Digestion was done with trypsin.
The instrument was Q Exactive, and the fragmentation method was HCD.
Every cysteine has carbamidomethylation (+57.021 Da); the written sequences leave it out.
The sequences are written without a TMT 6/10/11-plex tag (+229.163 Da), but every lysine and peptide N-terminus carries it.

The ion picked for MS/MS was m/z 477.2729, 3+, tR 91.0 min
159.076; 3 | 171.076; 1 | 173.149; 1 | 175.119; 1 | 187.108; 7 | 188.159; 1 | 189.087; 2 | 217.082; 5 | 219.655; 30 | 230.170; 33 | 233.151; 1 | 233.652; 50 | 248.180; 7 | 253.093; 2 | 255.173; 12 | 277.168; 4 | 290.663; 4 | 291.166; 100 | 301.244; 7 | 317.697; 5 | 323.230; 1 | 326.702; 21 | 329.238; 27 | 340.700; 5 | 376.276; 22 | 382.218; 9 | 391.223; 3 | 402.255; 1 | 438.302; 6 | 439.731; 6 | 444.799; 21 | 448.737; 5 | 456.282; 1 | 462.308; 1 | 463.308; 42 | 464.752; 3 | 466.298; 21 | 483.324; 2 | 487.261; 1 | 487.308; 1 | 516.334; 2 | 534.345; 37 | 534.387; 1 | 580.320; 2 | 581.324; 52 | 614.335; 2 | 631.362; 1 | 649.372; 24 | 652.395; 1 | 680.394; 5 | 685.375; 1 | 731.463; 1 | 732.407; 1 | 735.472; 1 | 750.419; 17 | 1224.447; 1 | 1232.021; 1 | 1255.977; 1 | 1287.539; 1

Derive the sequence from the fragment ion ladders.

Precursor: m/z 477.2729; charge: 3+; neutral mass: 1428.797 Da.

y ions: C-terminus first, starting mass water plus a proton (19.018):
y1 376.276: +357.258 = K(+229.16)
y2 463.308: +87.032 = S
y3 534.345: +71.037 = A
y4 649.372: +115.027 = D
y5 750.419: +101.047 = T
Intact peptide (MH+) less the final y ion: 679.39 = a stretch that the mass alone does not identify

The b series goes from the N-terminus, and its starting value is a proton (1.007):
b1 329.238: +328.231 = V with the terminal +229.16
b2 466.298: +137.060 = H
b3 581.324: +115.026 = D
b4 680.394: +99.070 = V

Matched to VHDVTDASK, 1428.798 Da calc.

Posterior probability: 0.99
Peaks accounted for: {"376.28": "y(1)", "463.31": "y(2)", "534.35": "y(3)", "649.37": "y(4)", "750.42": "y(5)", "329.24": "b(1)", "466.30": "b(2)", "233.65": "b(2)^2", "581.32": "b(3)", "291.17": "b(3)^2", "680.39": "b(4)", "340.70": "b(4)^2", "391.22": "b(5)^2", "448.74": "b(6)^2", "516.33": "y(3)-H2O", "631.36": "y(4)-H2O", "732.41": "y(5)-H2O", "382.22": "b(5)-H2O^2", "439.73": "b(6)-H2O^2", "301.24": "a(1)", "438.30": "a(2)", "652.40": "a(4)", "159.08": "AS internal", "189.09": "TD-CO internal", "217.08": "TD internal", "253.09": "HD internal", "230.17": "whole tag"}